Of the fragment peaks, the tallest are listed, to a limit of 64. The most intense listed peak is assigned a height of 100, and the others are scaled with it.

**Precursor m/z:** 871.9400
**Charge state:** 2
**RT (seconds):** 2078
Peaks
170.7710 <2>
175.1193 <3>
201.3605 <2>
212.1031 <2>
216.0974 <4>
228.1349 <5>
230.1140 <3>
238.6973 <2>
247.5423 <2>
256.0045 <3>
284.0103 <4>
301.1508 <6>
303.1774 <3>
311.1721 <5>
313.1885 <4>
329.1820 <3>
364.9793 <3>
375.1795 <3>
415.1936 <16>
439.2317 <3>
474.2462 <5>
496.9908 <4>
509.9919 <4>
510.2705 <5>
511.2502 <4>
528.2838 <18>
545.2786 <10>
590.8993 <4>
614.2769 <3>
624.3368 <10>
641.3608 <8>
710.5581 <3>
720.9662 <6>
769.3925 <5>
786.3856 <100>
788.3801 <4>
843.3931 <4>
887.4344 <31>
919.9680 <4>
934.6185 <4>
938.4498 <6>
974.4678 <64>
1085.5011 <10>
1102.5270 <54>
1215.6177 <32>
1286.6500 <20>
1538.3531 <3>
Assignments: 175.1193 = y(1) +R, 303.1774 = y(2) +Q, 474.2462 = y(4) +GN, 545.2786 = y(5) +A, 786.3856 = y(8) +PGS, 887.4344 = y(9) +T, 974.4678 = y(10) +S, 1102.5270 = y(11) +Q, 1215.6177 = y(12) +L, 1286.6500 = y(13) +A, 228.1349 = b(2) +IN, 329.1820 = b(3) +T, 528.2838 = b(5) +QA, 641.3608 = b(6) +L, 1085.5011 = y(11)-NH3, 311.1721 = b(3)-H2O, 439.2317 = b(4)-H2O, 510.2705 = b(5)-H2O, 511.2502 = b(5)-NH3, 624.3368 = b(6)-NH3, 212.1031 = int. TQ-H2O, 216.0974 = int. NT, 230.1140 = int. TQ, 301.1508 = int. TQA, 313.1885 = int. QAL, 415.1936 = int. NTQA
Likeliest peptide: INTQALQSTPGSAGNQR 99%
Calculated mass: 1741.8707 Da; Share of listed intensity explained: 85%; Bonds covered: 12 of 16; Protein match: SHC-transforming protein 4 (SHC4, Q6S5L8); Position in protein: 466-482; Observed mass: 1741.865 Da

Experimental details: The sample under study is from Homo sapiens. Fragmentation type: HCD.